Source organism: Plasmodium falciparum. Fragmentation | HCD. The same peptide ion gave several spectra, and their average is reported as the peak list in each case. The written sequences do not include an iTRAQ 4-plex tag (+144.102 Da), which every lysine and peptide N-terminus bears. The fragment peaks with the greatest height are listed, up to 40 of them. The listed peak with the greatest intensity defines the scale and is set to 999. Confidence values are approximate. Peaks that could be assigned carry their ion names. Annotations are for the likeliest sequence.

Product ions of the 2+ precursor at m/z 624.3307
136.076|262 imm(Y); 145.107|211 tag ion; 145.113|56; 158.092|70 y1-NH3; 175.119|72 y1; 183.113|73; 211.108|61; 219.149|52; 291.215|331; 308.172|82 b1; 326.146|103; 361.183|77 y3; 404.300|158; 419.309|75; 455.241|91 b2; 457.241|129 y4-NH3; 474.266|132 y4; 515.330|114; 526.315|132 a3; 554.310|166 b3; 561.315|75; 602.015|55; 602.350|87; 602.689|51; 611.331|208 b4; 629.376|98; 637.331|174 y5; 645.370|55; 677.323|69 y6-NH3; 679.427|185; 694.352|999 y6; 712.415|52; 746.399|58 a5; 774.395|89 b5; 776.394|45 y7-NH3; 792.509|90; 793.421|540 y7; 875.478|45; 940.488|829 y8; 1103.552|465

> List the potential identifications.
  YFVGYLGER	0.99

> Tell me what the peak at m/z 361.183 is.
The peak at m/z 361.183 is y3: the last 3 residues (GER), charge 1+.

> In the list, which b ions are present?
b1, b2, b3, b4 and b5.